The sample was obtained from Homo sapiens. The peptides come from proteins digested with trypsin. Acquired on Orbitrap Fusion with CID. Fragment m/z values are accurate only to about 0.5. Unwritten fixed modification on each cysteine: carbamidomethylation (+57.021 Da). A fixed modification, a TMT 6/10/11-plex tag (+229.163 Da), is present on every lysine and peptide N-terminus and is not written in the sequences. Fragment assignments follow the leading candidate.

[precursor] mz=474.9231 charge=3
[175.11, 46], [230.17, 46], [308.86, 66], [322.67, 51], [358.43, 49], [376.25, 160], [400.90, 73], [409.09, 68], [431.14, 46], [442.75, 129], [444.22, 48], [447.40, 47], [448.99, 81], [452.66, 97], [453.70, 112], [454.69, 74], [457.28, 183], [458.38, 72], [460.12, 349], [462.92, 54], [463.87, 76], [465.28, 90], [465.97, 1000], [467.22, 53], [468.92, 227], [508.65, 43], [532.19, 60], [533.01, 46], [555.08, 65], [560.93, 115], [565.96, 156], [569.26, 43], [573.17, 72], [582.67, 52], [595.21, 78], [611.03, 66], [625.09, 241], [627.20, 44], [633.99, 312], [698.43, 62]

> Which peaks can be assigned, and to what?
175.11: y1, 358.43: b4++, 465.97: y3, 468.92: parent-H2O+++, 560.93: b7++, 595.21: y4, 625.09: b8++

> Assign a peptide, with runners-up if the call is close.
EREALEYQR - 0.99

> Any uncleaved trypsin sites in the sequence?
Yes: after R2 (1 in all).